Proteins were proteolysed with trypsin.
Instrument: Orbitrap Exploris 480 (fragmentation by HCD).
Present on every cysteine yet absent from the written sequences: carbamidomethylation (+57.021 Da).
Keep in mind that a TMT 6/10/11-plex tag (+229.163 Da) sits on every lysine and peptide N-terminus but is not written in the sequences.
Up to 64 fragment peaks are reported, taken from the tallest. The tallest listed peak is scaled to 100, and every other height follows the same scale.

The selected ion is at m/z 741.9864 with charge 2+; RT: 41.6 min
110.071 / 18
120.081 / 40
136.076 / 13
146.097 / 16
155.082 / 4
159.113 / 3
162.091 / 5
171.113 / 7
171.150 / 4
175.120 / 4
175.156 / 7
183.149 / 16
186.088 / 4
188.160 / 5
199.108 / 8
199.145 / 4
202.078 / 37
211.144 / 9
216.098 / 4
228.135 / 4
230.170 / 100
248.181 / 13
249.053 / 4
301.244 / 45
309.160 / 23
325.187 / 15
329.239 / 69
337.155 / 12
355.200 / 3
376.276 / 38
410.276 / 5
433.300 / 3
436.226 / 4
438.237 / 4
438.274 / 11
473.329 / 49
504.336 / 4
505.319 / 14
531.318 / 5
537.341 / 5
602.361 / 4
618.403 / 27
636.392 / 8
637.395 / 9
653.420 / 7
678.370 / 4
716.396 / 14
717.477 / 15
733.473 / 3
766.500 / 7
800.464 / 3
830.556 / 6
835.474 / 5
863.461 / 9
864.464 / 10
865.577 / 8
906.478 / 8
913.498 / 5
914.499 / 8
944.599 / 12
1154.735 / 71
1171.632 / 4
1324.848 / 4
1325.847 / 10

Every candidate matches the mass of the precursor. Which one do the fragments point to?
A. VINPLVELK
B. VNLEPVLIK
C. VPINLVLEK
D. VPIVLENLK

The peptide is VPINLVLEK (C). b and y ions matched in the spectrum: 9 for A, 3 for B, 11 for C and 4 for D.

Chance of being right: 99%
Fragment ions: y1 376.276 | y2 505.319 | y3 618.403 | y4 717.477 | y5 830.556 | y6 944.599 | y8 1154.735 | b1 329.239 | b4 653.420 | b5 766.500 | b6 865.577 | b4-17 636.392 | a1 301.244 | precursor-17^2+ 733.473 | int(PIN) 325.187 | int(PINL) 438.274 | int(PINLV) 537.341 | whole tag 230.170